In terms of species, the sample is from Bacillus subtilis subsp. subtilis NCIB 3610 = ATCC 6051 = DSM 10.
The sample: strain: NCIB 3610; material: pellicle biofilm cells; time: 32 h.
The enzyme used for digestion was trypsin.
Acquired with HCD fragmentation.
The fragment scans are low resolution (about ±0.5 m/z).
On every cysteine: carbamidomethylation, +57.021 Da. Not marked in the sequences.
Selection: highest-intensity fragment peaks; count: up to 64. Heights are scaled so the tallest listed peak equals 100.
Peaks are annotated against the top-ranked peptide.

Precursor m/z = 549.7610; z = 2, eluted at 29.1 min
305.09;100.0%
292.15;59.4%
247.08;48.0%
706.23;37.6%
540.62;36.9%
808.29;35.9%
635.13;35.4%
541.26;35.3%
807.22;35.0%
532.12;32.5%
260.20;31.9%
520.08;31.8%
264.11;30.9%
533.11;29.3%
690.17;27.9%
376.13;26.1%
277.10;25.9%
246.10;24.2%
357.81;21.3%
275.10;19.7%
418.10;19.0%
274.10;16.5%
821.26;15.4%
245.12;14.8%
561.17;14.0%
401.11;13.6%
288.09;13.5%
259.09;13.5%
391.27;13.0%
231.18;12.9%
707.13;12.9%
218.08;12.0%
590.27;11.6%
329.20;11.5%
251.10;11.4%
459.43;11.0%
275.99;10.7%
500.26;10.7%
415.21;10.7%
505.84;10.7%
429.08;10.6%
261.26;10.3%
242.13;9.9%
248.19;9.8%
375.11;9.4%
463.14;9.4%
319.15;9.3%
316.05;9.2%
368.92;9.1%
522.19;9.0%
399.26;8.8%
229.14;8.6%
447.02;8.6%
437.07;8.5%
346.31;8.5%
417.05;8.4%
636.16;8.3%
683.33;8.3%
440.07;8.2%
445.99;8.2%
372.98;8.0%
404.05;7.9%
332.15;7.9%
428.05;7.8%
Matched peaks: y2 +LK = 260.20 | y3 +M = 391.27 | y4 +E = 520.08 | y5 +D = 635.13 | y6 +A = 706.23 | y7 +T = 807.22 | y7(2+) = 404.05 | b2 +QY = 292.15 | y2-H2O = 242.13 | y3-H2O = 372.98 | b2-H2O = 274.10 | b2-NH3 = 275.10 | b3-H2O = 375.11 | b3-NH3 = 376.13 | b4-H2O = 445.99 | b4-NH3 = 447.02 | b5-H2O = 561.17 | b6-H2O = 690.17 | b7-H2O = 821.26 | a2 = 264.11 | prec-H2O(2+) = 540.62 | y5 M+1 = 636.16 | y6 M+1 = 707.13
Proposed peptide: QYTADEMLK (near certain)
Modifications: none
Formula: C47H75N11O17S
Explained intensity: 42%
Backbone bonds with an ion: 6 of 8
Protein match: Uncharacterized protein (zpaG, S5DQ09)
Observed mass: 1097.507 Da